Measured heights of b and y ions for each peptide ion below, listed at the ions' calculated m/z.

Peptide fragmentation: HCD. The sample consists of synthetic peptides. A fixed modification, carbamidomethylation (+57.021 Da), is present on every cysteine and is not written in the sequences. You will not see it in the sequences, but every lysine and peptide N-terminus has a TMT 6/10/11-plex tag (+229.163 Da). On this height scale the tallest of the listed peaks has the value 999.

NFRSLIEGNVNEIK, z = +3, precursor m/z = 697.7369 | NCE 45
324.195 120 b3^2
344.213 180 b1
367.711 80 b4^2
376.276 999 y1
424.253 90 b5^2
480.795 40 b6^2
489.360 260 y2
491.282 100 b2
545.316 110 b7^2
573.827 100 b8^2
618.402 130 y3
630.849 230 b9^2
647.383 60 b3
680.383 40 b10^2
732.445 140 y4
734.415 50 b4
737.404 60 b11^2
847.499 70 b5
874.499 20 y13^2
945.557 40 y6
1002.578 20 y7
1089.625 60 b7
1131.621 30 y8
1146.647 50 b8
1260.690 120 b9

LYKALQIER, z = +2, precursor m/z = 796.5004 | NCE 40
175.119 999 y1
304.162 100 y2
343.254 490 b1
417.246 80 y3
467.810 240 b4^2
506.318 250 b2
524.352 320 b5^2
543.845 40 y7^2
545.304 110 y4
588.381 729 b6^2
625.377 110 y8^2
644.923 140 b7^2
658.388 100 y5
709.445 250 b8^2
729.425 200 y6
863.576 270 b3
934.613 200 b4
1047.697 180 b5
1086.683 150 y7
1175.755 230 b6
1249.747 320 y8
1288.839 60 b7
1417.882 390 b8

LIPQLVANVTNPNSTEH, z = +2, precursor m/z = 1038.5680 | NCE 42
156.077 490 y1
285.119 80 y2
343.254 999 b1
386.167 50 y3
456.338 739 b2
473.199 70 y4
553.391 10 b3
587.242 20 y5
681.450 220 b4
684.295 120 y6
794.534 180 b5
798.338 10 y7
893.602 90 b6
964.639 50 b7
1078.682 50 b8
1177.751 10 b9

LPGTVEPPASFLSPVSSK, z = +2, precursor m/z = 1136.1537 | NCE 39
343.254 999 b1
376.276 190 y1
440.307 30 b2
463.308 170 y2
497.328 70 b3
550.340 340 y3
598.376 230 b4
649.408 30 y4
674.887 20 y11^2
697.445 200 b5
723.414 320 y12^2
746.461 689 y5
826.487 470 b6
833.493 360 y6
923.540 50 b7
946.577 120 y7
965.030 30 y17^2
1091.630 20 b9
1093.646 90 y8
1178.662 20 b10
1180.677 100 y9
1251.715 40 y10
1325.730 20 b11
1348.767 120 y11
1438.814 20 b12
1445.820 320 y12
1525.846 20 b13
1574.863 20 y13
1929.053 30 y17

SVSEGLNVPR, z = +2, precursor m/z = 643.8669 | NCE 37
175.119 260 y1
272.172 490 y2
317.202 430 b1
371.240 100 y3
416.271 260 b2
485.283 100 y4
503.303 180 b3
598.367 40 y5
632.345 320 b4
655.389 529 y6
689.367 769 b5
784.431 120 y7
802.451 529 b6
871.463 350 y8
916.494 999 b7
970.532 250 y9
1015.562 240 b8

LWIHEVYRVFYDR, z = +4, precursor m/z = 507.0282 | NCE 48
175.119 500 y1
290.146 40 y2
343.254 999 b1
390.242 40 b4^2
453.209 60 y3
454.763 30 b5^2
509.759 20 y7^2
529.334 420 b2
559.293 30 y8^2
600.278 100 y4
623.814 30 y9^2
642.418 160 b3
699.346 90 y5

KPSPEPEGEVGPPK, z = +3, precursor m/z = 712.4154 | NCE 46
237.168 60 y2^2
285.694 80 y3^2
294.218 160 b1^2
342.744 40 b2^2
376.276 619 y1
386.260 340 b3^2
434.786 30 b4^2
473.328 999 y2
499.308 430 b5^2
547.834 120 b6^2
570.381 390 y3
587.428 679 b1
612.355 120 b7^2
627.403 609 y4
640.866 110 b8^2
684.481 30 b2
705.387 70 b9^2
726.471 80 y5
771.513 90 b3
855.514 10 y6
912.535 40 y7
997.608 100 b5
1041.578 10 y8
1138.631 30 y9
1223.704 10 b7
1409.768 10 b9

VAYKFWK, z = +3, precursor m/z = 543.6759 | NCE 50
329.239 999 b1
376.276 679 y1
400.276 959 b2
460.802 80 b4^2
533.844 20 y4^2
562.355 529 y2
563.339 480 b3
615.376 10 y5^2
650.895 20 y6^2
709.423 350 y3
920.597 10 b4

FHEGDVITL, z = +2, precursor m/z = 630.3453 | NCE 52
132.102 130 y1
233.150 130 y2
350.684 430 b4^2
377.239 999 b1
408.198 410 b5^2
514.298 649 b2
643.340 80 b3
700.362 60 b4
815.389 240 b5

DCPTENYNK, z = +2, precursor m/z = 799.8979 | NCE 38
345.197 999 b1
376.276 430 y1
490.319 370 y2
505.228 669 b2
547.788 30 y7^2
602.281 60 b3
653.382 300 y3
703.328 130 b4
767.425 340 y4
832.371 300 b5
896.468 130 y5
946.414 300 b6
997.515 80 y6
1094.568 370 y7
1109.477 110 b7
1223.520 100 b8
1254.599 200 y8

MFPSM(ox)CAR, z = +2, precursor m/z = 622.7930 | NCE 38
175.119 619 y1
246.156 180 y2
361.211 999 b1
369.157 20 y6^2
406.187 130 y3
508.279 939 b2
605.332 40 b3
692.364 300 b4
737.307 60 y6
839.399 50 b5
884.375 40 y7

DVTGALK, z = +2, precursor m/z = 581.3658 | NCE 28
345.197 909 b1
376.276 679 y1
444.266 779 b2
489.360 340 y2
545.313 599 b3
560.397 220 y3
602.335 120 b4
617.418 729 y4
673.372 450 b5
718.466 999 y5
786.456 420 b6
817.534 609 y6

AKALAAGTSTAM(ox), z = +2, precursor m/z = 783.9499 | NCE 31
166.053 436 y1
237.090 413 y2
301.207 34 b1
338.138 149 y3
425.170 92 y4
492.834 276 b6^2
521.345 161 b7^2
526.218 34 y5
571.869 528 b8^2
583.239 34 y6
615.385 632 b9^2
654.276 69 y7
658.465 80 b2
665.908 999 b10^2
701.427 987 b11^2
725.313 23 y8
729.502 80 b3
842.586 195 b4
913.624 230 b5
984.661 230 b6
1041.682 138 b7
1142.730 195 b8
1229.762 126 b9
1330.809 115 b10
1401.847 57 b11

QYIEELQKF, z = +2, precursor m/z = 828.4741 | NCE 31
358.229 709 b1
521.292 539 b2
523.344 370 y2
634.376 480 b3
649.863 10 y8^2
651.403 360 y3
745.935 999 b8^2
763.419 400 b4
764.487 390 y4
892.461 539 b5
893.529 430 y5
1005.545 360 b6
1022.572 619 y6
1133.604 340 b7
1135.656 370 y7
1298.719 569 y8